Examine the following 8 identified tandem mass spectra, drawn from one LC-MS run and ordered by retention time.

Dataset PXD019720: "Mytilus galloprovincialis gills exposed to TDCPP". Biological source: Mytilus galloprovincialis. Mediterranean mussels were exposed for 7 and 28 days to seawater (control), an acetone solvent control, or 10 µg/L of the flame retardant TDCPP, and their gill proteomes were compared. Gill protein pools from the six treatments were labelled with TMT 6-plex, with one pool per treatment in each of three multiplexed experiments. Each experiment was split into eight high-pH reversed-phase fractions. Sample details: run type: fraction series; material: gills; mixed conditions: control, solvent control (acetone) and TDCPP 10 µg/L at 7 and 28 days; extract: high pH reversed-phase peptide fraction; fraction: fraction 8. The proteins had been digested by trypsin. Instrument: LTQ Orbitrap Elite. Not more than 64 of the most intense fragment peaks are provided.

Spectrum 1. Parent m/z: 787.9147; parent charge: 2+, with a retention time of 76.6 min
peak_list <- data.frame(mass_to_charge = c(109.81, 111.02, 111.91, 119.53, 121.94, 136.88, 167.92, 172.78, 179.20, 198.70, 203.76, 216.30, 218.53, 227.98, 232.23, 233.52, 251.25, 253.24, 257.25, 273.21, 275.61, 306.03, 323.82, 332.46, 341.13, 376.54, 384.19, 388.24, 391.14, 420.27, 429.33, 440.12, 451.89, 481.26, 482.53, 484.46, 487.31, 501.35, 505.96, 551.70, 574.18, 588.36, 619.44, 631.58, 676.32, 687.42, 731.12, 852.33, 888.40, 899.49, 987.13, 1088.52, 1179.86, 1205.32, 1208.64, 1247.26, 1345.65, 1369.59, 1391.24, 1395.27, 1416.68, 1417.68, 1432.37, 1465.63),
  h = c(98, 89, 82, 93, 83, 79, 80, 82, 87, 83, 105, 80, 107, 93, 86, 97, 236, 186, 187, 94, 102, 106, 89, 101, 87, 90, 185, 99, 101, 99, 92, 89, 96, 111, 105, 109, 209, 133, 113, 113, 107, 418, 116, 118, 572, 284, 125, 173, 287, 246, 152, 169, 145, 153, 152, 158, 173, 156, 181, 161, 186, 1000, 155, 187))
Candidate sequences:
  (tmt)-ASVTVPDSTSPER (good)
PTMs: a TMT 6/10/11-plex tag on the N-terminus
Mass error: -0.1 ppm
Intensity explained: 26%
From protein: Heterogeneous nuclear ribonucleoprotein K (MGAL_10B008791, A0A8B6C7U1)
Species: Mytilus galloprovincialis
Order not shown by the fragments: A1-S2, P6-D7, S8-R13
Fragment matches:
* 676.32 = y6+
* 588.36 = b4+
* 888.40 = y8+
* 687.42 = b5+
* 899.49 = b7+
* 487.31 = b3+
* 384.19 = y3-NH3+
* 1088.52 = y10+
* 388.24 = b2+
* 273.21 = a1+

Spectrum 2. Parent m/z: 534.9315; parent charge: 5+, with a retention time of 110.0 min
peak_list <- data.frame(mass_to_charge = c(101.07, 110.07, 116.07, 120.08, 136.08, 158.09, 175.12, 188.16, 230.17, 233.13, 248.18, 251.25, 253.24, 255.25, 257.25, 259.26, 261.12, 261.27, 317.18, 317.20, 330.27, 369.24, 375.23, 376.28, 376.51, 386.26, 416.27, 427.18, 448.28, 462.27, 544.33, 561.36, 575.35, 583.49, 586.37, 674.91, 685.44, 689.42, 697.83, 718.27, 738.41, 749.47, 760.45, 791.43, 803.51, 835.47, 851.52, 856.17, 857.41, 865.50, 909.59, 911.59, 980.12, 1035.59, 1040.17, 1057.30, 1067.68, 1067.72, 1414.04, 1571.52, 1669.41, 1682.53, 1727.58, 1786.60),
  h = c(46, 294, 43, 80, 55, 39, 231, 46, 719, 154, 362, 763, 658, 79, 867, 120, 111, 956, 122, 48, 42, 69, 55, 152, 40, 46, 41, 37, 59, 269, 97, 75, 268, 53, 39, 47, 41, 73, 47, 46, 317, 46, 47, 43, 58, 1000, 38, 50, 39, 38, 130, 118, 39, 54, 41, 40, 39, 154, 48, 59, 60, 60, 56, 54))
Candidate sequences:
  (tmt)-RPVK(tmt)PDVDIK(tmt)PYISTVR (good)
PTMs: a TMT 6/10/11-plex tag on the N-terminus, a TMT 6/10/11-plex tag on K4 and a TMT 6/10/11-plex tag on K10
Mass error: +0.4 ppm
Intensity explained: 32%
From protein: Collagen, type VI, alpha (MGAL_10B022863, A0A8B6H779)
Species: Mytilus galloprovincialis
Order not shown by the fragments: R1-D6, V7-K10, T15-V16
Fragment matches:
* 835.47 = y7+
* 230.17 = tag ion
* 738.41 = y6+
* 462.27 = y4+
* 575.35 = y5+
* 175.12 = y1+
* 136.08 = Y immonium
* 375.23 = y3+
* 674.91 = b8-NH3++
* 760.45 = y11++
* 685.44 = VDIK(tmt) internal
* 158.09 = y1-NH3+
* 586.37 = DIK(tmt) internal
* 427.18 = PDVD internal

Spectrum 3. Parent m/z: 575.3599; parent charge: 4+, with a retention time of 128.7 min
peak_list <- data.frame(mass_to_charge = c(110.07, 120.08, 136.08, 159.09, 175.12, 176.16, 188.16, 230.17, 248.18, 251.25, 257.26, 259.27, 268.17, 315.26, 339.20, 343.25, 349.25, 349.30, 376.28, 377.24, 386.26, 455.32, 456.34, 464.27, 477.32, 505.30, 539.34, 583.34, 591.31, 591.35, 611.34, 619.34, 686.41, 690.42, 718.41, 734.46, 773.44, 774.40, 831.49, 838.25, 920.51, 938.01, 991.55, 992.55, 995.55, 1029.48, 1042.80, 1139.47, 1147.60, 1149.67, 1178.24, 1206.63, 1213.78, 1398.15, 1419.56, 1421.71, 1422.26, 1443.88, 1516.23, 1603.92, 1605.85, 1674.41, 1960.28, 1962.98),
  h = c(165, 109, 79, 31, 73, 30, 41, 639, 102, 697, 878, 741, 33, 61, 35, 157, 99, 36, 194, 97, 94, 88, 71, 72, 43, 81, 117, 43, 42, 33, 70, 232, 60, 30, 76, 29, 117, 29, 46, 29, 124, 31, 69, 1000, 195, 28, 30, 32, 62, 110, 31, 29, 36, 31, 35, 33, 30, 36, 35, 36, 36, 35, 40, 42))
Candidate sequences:
  (tmt)-FQNVLPK(tmt)PVAATPTK(tmt) (good)
PTMs: a TMT 6/10/11-plex tag on the N-terminus, a TMT 6/10/11-plex tag on K7 and a TMT 6/10/11-plex tag on K15
Mass error: +1.1 ppm
Intensity explained: 22%
Order not shown by the fragments: P6-P13
Fragment matches:
* 230.17 = tag ion
* 619.34 = b3+
* 376.28 = y1+
* 120.08 = F immonium
* 349.25 = a1+
* 377.24 = b1+
* 505.30 = b2+
* 718.41 = b4+
* 831.49 = b5+
* 477.32 = y2+
* 591.35 = a3+
* 690.42 = a4+
* 734.46 = y10++

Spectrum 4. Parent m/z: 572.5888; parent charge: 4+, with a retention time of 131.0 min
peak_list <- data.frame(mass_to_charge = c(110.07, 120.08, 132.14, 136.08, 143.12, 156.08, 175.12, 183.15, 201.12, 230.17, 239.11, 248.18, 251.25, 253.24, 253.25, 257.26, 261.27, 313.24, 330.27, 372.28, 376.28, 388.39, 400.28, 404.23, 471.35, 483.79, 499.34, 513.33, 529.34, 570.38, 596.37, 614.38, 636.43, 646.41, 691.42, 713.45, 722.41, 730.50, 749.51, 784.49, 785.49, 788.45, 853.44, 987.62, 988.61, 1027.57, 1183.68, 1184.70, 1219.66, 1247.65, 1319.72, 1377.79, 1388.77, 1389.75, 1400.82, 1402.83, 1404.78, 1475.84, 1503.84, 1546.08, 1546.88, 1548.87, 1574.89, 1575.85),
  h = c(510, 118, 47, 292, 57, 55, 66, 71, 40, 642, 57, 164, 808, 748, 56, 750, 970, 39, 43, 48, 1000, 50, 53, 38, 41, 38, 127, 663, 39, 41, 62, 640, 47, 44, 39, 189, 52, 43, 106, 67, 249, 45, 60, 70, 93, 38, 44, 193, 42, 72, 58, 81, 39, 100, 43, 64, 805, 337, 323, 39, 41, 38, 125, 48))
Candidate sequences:
  (tmt)-GLVFRPIGDYGVAVTHK(tmt) (firm)
PTMs: a TMT 6/10/11-plex tag on the N-terminus and a TMT 6/10/11-plex tag on K17
Mass error: +0.3 ppm
Intensity explained: 53%
From protein: Uncharacterized protein (MGAL_10B084930, A0A8B6HA86)
Species: Mytilus galloprovincialis
Order not shown by the fragments: G1-L2, R5-P6, I7-D9, Y10-G11
Fragment matches:
* 376.28 = y1+
* 1404.78 = b11+
* 513.33 = y2+
* 230.17 = tag ion
* 614.38 = y3+
* 110.07 = H immonium
* 1503.84 = b12+
* 136.08 = Y immonium
* 785.49 = b5-NH3+
* 1184.70 = b9+
* 713.45 = y4+
* 499.34 = b3+
* 1574.89 = b13+
* 120.08 = F immonium
* 784.49 = y5+
* 596.37 = y3-H2O+
* 239.11 = TH internal
* 400.28 = b2+
* 372.28 = a2+
* 646.41 = b4+
* 471.35 = a3+
* 201.12 = VT internal
* 1388.77 = y11+

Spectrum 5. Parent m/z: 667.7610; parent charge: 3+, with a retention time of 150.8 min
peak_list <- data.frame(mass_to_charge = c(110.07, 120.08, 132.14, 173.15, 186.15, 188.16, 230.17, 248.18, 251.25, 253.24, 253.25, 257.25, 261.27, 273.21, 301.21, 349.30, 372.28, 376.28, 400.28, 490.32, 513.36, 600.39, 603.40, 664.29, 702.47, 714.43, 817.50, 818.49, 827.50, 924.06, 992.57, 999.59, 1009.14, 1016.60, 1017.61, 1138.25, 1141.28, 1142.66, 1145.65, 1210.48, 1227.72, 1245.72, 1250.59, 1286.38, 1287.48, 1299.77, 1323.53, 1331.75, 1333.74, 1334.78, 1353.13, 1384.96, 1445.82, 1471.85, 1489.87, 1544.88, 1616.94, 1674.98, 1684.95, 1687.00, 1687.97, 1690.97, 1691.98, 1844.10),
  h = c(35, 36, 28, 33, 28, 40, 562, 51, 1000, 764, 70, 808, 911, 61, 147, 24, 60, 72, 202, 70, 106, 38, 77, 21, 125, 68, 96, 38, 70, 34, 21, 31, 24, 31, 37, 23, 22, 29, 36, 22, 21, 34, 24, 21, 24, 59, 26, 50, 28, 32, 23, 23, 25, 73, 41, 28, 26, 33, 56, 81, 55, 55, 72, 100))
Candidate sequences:
  (tmt)-AVISNLK(tmt)DVLNK(tmt) (firm)
PTMs: a TMT 6/10/11-plex tag on the N-terminus, a TMT 6/10/11-plex tag on K7 and a TMT 6/10/11-plex tag on K12
Mass error: +0.5 ppm
Intensity explained: 24%
From protein: F-actin-capping protein subunit beta (MGAL_10B051770, A0A8B6EAL5)
Species: Mytilus galloprovincialis
Order not shown by the fragments: L6-K7
Fragment matches:
* 230.17 = tag ion
* 400.28 = b2+
* 301.21 = b1+
* 702.47 = y4+
* 513.36 = b3+
* 817.50 = y5+
* 603.40 = y3+
* 376.28 = y1+
* 490.32 = y2+
* 714.43 = b5+
* 273.21 = a1+
* 372.28 = a2+
* 600.39 = b4+

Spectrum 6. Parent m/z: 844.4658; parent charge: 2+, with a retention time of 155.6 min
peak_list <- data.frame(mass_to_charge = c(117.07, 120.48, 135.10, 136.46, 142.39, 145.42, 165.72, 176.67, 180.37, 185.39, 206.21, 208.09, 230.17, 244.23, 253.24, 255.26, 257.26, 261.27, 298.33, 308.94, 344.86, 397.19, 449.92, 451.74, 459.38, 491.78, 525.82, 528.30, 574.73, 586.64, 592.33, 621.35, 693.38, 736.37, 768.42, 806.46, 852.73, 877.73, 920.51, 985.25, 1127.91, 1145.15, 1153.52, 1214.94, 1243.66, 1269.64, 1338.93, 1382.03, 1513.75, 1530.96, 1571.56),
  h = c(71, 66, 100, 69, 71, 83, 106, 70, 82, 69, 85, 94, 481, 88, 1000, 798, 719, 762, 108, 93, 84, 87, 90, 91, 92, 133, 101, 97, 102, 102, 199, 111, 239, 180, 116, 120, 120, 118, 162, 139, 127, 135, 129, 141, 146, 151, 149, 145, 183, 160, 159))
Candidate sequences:
  (tmt)-NTFTLNFNMK(tmt) (good)
PTMs: a TMT 6/10/11-plex tag on the N-terminus and a TMT 6/10/11-plex tag on K10
Mass error: +0.1 ppm
Intensity explained: 17%
From protein: Uncharacterized protein (MGAL_10B030373, A0A8B6DR16)
Species: Mytilus galloprovincialis
Order not shown by the fragments: N1-T2, N8-K10
Fragment matches:
* 230.17 = tag ion
* 693.38 = b4+
* 592.33 = b3+
* 920.51 = b6+
* 1243.66 = y8+
* 806.46 = b5+
* 768.42 = y4+
* 621.35 = y3+

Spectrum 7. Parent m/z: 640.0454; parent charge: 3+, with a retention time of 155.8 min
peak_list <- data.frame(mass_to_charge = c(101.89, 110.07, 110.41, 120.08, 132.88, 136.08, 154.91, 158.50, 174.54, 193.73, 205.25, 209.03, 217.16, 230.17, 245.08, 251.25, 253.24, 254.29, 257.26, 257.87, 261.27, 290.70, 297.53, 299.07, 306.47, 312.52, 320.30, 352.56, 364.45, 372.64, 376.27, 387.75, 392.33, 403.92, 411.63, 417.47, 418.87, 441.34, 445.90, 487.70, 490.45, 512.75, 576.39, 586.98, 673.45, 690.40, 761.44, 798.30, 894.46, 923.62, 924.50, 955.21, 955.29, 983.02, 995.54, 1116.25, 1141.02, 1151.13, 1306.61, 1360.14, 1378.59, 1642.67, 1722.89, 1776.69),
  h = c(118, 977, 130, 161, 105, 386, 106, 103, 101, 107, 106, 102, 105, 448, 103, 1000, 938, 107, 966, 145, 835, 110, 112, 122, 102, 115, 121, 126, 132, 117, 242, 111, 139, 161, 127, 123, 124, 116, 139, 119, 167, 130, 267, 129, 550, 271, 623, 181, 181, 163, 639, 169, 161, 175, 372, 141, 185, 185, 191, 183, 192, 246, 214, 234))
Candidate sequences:
  (tmt)-FELAAYALHPSIK(tmt) (firm)
PTMs: a TMT 6/10/11-plex tag on the N-terminus and a TMT 6/10/11-plex tag on K13
Mass error: +0.7 ppm
Intensity explained: 32%
From protein: Argininosuccinate synthase (MGAL_10B048083, A0A8B6HSX4)
Species: Mytilus galloprovincialis
Order not shown by the fragments: F1-A4, L8-H9, S11-I12
Fragment matches:
* 110.07 = H immonium
* 924.50 = b6+
* 761.44 = b5+
* 673.45 = y4+
* 230.17 = tag ion
* 136.08 = Y immonium
* 995.54 = b7+
* 690.40 = b4+
* 576.39 = y3+
* 376.27 = y1+
* 120.08 = F immonium

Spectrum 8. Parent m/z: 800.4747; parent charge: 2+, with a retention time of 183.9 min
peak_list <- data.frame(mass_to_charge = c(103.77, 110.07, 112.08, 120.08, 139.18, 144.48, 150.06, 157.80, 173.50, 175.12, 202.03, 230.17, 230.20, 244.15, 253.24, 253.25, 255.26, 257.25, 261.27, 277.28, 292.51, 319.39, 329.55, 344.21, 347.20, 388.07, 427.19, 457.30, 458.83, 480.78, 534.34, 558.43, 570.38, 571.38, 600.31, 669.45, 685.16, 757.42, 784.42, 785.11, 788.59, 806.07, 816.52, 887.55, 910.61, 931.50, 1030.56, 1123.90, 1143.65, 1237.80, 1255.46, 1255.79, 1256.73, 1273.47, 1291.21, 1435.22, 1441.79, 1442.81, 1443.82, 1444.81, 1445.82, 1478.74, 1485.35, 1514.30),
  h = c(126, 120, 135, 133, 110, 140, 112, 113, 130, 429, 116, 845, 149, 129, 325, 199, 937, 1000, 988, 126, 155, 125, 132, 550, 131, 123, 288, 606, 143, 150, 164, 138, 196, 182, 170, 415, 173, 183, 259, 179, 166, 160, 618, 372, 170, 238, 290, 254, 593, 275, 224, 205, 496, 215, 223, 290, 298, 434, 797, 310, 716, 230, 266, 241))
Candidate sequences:
  (tmt)-NIIVFAIGVGPDR (firm)
PTMs: a TMT 6/10/11-plex tag on the N-terminus
Mass error: +0.1 ppm
Intensity explained: 33%
From protein: VWFA domain-containing protein (MGAL_10B053114, A0A8B6EJF4)
Species: Mytilus galloprovincialis
Order not shown by the fragments: G8-D12
Fragment matches:
* 230.17 = tag ion
* 816.52 = b5+
* 457.30 = b2+
* 1143.65 = y11+
* 344.21 = b1+
* 1256.73 = y12+
* 175.12 = y1+
* 669.45 = b4+
* 887.55 = b6+
* 1030.56 = y10+
* 427.19 = y4-NH3+
* 931.50 = y9+
* 570.38 = b3+
* 600.31 = y6+
* 120.08 = F immonium